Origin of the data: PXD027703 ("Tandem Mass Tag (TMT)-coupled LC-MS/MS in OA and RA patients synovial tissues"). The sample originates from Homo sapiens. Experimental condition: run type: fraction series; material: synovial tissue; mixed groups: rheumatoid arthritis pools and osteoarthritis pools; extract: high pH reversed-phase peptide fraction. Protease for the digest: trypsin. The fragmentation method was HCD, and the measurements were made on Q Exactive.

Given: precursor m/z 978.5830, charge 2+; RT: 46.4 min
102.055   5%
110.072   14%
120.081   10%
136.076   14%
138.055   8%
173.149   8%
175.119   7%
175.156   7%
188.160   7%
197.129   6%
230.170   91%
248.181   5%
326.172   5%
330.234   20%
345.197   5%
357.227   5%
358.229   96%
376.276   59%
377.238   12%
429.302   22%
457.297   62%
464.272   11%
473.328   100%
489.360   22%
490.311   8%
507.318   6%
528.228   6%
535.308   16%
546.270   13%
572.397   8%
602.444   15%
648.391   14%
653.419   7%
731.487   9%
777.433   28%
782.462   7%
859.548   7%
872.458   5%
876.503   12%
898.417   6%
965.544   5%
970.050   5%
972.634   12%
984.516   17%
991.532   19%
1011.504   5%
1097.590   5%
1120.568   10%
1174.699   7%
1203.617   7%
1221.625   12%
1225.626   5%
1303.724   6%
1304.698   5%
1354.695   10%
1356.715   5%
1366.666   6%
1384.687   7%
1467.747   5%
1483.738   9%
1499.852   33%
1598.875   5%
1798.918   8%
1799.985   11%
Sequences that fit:
#1 [TMT6plex]-QVPVESDLQEIIK[TMT6plex]	0.90
Modified residues: a TMT 6/10/11-plex tag on the N-terminus and a TMT 6/10/11-plex tag on K13 | Error: +8.7 ppm | Explained intensity: 54% | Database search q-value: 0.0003 | Measured neutral mass: 1955.151 Da | Order not shown by the fragments: P3-V4, S6-D7
Matched peaks:
358.23 b1
230.17 tag ion
457.30 b2
376.28 y1
1499.85 y11
429.30 a2
489.36 y2
330.23 a1
984.52 b7
602.44 y3
972.63 y6
1354.70 b10
731.49 y4
859.55 y5
782.46 b5
1174.70 y8
653.42 b4
528.23 internal-PVESD
1303.72 y9
197.13 internal-VP
970.05 prec-NH3^2
102.06 imm(E)
326.17 internal-PVE
1097.59 b8